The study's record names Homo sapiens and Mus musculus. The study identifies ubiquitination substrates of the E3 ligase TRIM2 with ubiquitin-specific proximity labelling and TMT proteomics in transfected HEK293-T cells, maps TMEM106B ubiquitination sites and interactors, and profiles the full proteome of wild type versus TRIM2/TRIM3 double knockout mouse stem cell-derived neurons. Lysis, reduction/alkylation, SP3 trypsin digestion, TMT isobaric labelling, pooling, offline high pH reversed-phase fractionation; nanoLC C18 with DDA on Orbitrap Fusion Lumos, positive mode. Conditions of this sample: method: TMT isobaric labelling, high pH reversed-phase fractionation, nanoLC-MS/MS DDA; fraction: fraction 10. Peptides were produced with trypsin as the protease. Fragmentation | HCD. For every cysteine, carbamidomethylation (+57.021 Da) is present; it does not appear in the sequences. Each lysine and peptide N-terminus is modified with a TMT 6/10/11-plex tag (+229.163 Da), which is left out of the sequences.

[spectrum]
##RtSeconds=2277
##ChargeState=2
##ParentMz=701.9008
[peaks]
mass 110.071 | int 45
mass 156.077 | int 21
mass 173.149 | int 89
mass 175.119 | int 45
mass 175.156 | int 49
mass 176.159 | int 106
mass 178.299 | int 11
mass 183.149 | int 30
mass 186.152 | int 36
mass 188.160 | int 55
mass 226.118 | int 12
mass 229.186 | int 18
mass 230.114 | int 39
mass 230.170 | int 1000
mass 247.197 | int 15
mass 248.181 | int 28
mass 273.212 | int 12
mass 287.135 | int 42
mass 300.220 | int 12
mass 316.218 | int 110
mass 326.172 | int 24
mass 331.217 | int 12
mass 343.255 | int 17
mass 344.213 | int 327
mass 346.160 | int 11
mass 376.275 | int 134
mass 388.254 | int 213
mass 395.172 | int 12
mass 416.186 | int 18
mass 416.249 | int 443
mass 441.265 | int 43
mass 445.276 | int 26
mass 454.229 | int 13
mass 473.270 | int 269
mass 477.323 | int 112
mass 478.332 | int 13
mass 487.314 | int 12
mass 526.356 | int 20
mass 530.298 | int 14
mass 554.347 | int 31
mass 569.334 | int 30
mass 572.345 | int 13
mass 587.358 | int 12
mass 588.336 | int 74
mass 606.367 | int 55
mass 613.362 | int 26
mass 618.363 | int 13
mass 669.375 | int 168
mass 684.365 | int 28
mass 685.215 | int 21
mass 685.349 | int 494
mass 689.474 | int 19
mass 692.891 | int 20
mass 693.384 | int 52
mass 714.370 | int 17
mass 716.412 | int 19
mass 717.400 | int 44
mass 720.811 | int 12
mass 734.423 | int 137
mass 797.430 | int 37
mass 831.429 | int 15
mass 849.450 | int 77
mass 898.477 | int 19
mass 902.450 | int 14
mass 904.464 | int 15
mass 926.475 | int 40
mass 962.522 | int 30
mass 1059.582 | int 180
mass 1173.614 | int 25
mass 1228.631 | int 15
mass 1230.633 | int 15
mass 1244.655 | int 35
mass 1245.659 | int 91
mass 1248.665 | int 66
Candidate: NPLDQETK
Confidence in the match: 99%
Elemental formula: C55[13C]8H105N13[15N]2O20
Mass error: +0.1 ppm
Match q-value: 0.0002
Order not fixed by the main ion series: none
Assigned peaks:
230.17 → cleaved tag
316.22 → a1
326.17 → int(PLD)
344.21 → b1
376.28 → y1
441.27 → b2
454.23 → int(PLDQ)
477.32 → y2
526.36 → a3
530.30 → y7++
554.35 → b3
606.37 → y3
669.38 → b4
692.89 → p-H2O++
693.38 → p-NH3++
716.41 → y4-H2O
717.40 → y4-NH3
734.42 → y4
797.43 → b5
849.45 → y5
898.48 → a6
926.48 → b6
1059.58 → y7